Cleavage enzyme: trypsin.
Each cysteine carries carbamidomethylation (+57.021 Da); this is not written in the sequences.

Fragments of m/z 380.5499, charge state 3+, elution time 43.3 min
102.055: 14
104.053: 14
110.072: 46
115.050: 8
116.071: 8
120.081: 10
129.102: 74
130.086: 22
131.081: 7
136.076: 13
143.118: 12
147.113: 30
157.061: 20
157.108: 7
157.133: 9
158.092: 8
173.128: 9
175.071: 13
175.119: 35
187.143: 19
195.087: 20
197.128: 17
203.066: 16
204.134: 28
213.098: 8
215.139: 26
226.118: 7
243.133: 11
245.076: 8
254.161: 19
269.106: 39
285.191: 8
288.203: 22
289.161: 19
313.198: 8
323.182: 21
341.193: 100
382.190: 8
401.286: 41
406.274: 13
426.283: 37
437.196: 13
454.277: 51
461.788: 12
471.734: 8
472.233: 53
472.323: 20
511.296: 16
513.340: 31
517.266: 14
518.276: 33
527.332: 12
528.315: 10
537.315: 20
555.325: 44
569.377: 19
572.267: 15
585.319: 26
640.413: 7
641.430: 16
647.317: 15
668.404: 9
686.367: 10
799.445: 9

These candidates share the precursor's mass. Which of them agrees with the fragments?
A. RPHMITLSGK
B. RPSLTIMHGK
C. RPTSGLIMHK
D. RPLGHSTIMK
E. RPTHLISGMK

Answer: B
The counts of b and y ions that match are 3 for A, 11 for B, 2 for C, 2 for D and 2 for E.

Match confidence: 0.99
Explained peaks:
341.19 b3
129.10 y1-H2O
472.23 y4
454.28 b4
110.07 Imm-H
555.33 b5
426.28 a4
147.11 y1
204.13 y2
585.32 y5
130.09 y1-NH3
323.18 b3-H2O
537.32 b5-H2O
254.16 b2
104.05 Imm-M
527.33 a5
686.37 y6
799.45 b7
668.40 b6
382.19 IMH internal
313.20 a3
640.41 a6